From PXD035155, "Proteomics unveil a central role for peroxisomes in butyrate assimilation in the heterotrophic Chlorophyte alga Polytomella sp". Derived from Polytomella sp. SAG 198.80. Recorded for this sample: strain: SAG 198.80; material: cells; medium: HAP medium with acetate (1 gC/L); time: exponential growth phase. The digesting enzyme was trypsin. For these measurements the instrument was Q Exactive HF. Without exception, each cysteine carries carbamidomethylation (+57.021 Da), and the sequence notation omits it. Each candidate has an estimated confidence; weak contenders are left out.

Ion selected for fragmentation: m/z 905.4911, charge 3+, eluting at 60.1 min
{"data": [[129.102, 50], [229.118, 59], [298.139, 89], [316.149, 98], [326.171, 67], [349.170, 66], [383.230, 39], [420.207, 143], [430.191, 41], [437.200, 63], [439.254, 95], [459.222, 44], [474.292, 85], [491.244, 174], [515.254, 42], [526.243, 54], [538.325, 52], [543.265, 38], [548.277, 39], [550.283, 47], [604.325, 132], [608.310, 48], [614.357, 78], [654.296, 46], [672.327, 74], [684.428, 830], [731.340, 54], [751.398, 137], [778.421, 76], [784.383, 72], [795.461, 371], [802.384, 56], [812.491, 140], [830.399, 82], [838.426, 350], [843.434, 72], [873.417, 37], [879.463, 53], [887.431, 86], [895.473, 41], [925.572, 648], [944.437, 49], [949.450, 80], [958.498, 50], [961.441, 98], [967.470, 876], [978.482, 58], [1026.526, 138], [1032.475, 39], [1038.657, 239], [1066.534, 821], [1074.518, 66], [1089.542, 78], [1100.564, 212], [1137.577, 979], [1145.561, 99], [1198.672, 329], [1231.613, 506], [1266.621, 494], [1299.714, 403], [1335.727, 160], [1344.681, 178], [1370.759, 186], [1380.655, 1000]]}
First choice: AAKPFVN[Deamidated]GGLSGMLATCIIQPIDLVK
Confidence: good
Backbone bonds with an ion: 12 of 25 | Observed mass: 2713.451 Da | Residues whose order the peaks leave open: A1-V6, N7-G9, L10-G12, P21-I22, D23-K26
Identified fragments: y4 474.29 | y6 684.43 | y7 812.49 | y8 925.57 | y9 1038.66 | y10 1198.67 | y11 1299.71 | y12 1370.76 | b6 614.36 | b9 843.43 | b12 1100.56 | b13 1231.61 | b14 1344.68 | y1-H2O 129.10 | y7-NH3 795.46 | b11-NH3 1026.53 | b17-NH3++ 830.40 | internal-PID 326.17 | internal-PIDL 439.25 | internal-PFVN[Deamidated] 459.22 | internal-PIDLV 538.33